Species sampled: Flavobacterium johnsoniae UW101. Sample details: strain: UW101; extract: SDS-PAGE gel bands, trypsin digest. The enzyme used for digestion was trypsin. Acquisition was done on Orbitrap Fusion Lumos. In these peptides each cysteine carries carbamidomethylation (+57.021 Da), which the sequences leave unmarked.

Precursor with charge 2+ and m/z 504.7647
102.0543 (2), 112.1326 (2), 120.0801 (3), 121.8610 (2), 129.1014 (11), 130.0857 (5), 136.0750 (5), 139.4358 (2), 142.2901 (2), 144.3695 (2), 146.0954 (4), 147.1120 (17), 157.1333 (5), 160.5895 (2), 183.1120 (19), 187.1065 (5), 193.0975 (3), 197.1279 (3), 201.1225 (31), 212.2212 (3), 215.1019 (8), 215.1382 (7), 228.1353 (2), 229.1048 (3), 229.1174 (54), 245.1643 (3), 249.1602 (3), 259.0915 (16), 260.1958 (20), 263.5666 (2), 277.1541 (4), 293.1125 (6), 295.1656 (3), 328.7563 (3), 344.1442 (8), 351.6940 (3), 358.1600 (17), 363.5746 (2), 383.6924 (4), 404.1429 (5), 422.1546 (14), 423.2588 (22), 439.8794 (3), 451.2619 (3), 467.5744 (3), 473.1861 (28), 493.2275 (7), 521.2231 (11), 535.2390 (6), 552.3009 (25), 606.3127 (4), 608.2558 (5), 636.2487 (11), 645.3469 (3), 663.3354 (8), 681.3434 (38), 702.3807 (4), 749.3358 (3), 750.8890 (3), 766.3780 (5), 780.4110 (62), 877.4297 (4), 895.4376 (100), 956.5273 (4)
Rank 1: IDVEEYLK
Confidence: 99%
Mass error: -2.7 ppm
Bond coverage: 7 of 7
Source protein: Cytochrome c, class I (Fjoh_2538, A5FGW1)
Ion assignments:
  147.11 y(1)
  260.20 y(2)
  423.26 y(3)
  552.30 y(4)
  681.34 y(5)
  780.41 y(6)
  895.44 y(7)
  229.12 b(2)
  749.34 b(6)
  129.10 y(1)-H2O
  130.09 y(1)-NH3
  663.34 y(5)-H2O
  877.43 y(7)-H2O
  201.12 a(2)
  187.11 internal-DV-CO
  215.10 internal-DV
  249.16 internal-YL-CO
  259.09 internal-EE
  277.15 internal-YL
  293.11 internal-EY
  344.14 internal-DVE
  358.16 internal-VEE
  404.14 internal-EEY-H2O
  422.15 internal-EEY
  473.19 internal-DVEE
  521.22 internal-VEEY
  535.24 internal-EEYL
  102.05 immonium E
  136.08 immonium Y